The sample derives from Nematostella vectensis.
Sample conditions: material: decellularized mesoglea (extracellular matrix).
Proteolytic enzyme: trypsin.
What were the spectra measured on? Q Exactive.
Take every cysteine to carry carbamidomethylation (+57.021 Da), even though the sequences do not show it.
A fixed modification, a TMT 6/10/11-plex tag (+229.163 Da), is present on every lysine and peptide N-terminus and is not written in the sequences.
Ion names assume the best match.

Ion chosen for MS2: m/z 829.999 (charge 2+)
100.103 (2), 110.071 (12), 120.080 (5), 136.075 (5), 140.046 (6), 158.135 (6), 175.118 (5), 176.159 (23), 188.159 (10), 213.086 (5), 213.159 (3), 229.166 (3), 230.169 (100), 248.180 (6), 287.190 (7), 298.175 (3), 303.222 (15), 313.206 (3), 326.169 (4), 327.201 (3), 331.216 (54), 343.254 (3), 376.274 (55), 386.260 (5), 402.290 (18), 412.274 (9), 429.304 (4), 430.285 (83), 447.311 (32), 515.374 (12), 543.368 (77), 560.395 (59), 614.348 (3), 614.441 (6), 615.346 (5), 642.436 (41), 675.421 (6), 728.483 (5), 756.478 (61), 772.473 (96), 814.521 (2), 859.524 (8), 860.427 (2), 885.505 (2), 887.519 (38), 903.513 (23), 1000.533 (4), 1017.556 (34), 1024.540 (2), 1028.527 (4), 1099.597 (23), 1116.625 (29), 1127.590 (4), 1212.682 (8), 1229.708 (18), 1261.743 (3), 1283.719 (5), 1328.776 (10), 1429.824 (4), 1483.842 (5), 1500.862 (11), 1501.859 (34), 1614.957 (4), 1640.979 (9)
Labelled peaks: 213.086: internal PD, 213.159: internal VI, 230.169: whole tag, 303.222: a1, 326.169: internal PDI, 327.201: internal IVN, 331.216: b1, 376.274: y1, 402.290: a2, 412.274: b2-H2O, 429.304: y2-H2O, 430.285: b2, 447.311: y2, 515.374: a3, 543.368: b3, 560.395: y3, 614.441: a4, 642.436: b4, 675.421: y4, 728.483: a5, 756.478: b5, 772.473: y5, 859.524: a6, 885.505: y6-H2O, 887.519: b6, 903.513: y6, 1000.533: y7-NH3, 1017.556: y7, 1099.597: b8, 1116.625: y8, 1212.682: b9, 1229.708: y9, 1283.719: b10, 1328.776: y10
Peptide call: TVIVNMPDIAK, probability 99%
Chemical formula: C69[13C]8H133N15[15N]2O20S | Calculated mass: 1657.9843 Da | Intensity explained: 83% | Backbone bonds with an ion: 10 of 10 | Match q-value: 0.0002 | From protein: Eukaryotic translation initiation factor 5 (NEMVEDRAFT_v1g99103, A7RZU8) | Location: 35-45 | Protein's organism: Nematostella vectensis | Precursor neutral mass: 1657.983 Da | Order taken from the database: none